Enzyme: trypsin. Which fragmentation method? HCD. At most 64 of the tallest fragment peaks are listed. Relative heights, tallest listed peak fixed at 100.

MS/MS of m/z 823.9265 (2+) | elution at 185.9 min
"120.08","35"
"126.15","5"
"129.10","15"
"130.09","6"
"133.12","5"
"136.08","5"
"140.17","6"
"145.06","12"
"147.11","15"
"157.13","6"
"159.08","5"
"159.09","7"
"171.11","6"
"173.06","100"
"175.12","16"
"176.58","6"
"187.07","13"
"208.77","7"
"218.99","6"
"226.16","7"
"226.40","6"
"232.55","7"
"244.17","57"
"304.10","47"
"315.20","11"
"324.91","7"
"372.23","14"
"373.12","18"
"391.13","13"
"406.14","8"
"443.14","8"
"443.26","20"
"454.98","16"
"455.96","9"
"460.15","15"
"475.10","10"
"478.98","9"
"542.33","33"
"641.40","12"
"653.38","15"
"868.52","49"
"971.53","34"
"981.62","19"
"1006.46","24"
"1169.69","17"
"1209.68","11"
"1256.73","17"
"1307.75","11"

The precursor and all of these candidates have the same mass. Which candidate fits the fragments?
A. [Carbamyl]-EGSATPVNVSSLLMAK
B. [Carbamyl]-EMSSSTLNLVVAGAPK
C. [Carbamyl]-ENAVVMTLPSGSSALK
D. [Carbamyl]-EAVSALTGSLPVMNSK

[Carbamyl]-EMSSSTLNLVVAGAPK (B). b and y ions with a match: 2 for A, 15 for B, 2 for C and 2 for D.

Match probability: 0.99
Interpreted peaks: 173.06 = b1; 244.17 = y2; 868.52 = y9; 304.10 = b2; 542.33 = y6; 1006.46 = b9; 443.26 = y5; 981.62 = y10; 373.12 = b3-H2O; 1169.69 = y12; 1256.73 = y13; 147.11 = y1; 129.10 = y1-H2O; 460.15 = b4-H2O; 372.23 = y4; 391.13 = b3; 145.06 = a1; 641.40 = y7; 315.20 = y3; 226.16 = y2-H2O; 130.09 = y1-NH3; 171.11 = int VA